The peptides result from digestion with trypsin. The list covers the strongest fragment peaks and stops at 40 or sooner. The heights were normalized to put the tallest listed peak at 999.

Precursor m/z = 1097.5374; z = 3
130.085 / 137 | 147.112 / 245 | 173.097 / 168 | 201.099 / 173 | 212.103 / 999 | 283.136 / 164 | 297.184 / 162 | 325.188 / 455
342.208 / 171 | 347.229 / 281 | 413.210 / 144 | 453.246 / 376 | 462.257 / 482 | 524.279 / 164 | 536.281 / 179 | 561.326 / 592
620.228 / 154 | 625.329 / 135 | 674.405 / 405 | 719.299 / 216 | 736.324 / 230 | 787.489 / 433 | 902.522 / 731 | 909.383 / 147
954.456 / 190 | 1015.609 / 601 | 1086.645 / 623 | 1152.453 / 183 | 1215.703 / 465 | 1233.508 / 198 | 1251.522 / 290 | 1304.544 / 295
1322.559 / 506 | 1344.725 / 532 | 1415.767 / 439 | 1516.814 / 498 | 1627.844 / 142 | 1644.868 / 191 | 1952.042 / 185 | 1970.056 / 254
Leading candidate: YGSSAGN(deam)VGDEGGVAPNIQTAEEALDLIVDSIK
Confidence: 30%
Alternatives: YGSSAGNVGDEGGVAPN(deam)IQTAEEALDLIVDSIK (5%); anything else (65%)
The site of the modification is ambiguous.
Observed mass: 3289.590 Da
Explained peaks for the first candidate: [(130.085, "y1-NH3"), (147.112, "y1"), (212.103, "int PN"), (325.188, "int PNI"), (347.229, "y3"), (453.246, "int PNIQ"), (462.257, "y4"), (561.326, "y5"), (620.228, "b7-H2O"), (625.329, "int PNIQTA"), (674.405, "y6"), (719.299, "b8-H2O"), (787.489, "y7"), (902.522, "y8"), (1015.609, "y9"), (1086.645, "y10"), (1152.453, "b13"), (1215.703, "y11"), (1233.508, "b14-H2O"), (1251.522, "b14"), (1304.544, "b15-H2O"), (1322.559, "b15"), (1344.725, "y12"), (1415.767, "y13"), (1516.814, "y14"), (1627.844, "y15-NH3"), (1644.868, "y15"), (1952.042, "y18-NH3")]